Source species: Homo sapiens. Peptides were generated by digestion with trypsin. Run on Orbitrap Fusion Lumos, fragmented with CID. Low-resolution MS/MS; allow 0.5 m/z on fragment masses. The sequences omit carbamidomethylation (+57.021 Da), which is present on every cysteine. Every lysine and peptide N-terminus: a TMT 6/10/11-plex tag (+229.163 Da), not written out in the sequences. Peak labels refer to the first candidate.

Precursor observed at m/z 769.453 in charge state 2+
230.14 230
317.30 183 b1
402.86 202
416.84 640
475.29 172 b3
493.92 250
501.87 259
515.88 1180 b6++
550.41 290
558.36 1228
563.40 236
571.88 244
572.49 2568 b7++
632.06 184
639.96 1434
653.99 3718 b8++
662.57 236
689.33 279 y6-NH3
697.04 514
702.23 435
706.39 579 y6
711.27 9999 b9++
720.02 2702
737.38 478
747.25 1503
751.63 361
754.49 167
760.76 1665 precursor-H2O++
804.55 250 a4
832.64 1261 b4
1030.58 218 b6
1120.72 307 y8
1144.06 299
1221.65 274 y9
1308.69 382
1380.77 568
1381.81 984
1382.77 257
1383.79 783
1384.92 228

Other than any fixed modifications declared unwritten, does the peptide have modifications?
No, there is none to report.

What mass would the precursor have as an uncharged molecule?
1536.891 Da [(m/z − 1.00728) × 2].

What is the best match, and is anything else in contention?
STGKPTLYNV
P(correct): 99%
Next best: -

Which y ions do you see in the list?
y6, y8 and y9.

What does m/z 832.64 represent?
It is b4 at m/z 832.64: the first 4 residues (STGK), charge 1+.

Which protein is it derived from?
Immunoglobulin mu heavy chain (P0DOX6), residues 555 to 564.

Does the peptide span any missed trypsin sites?
None were missed.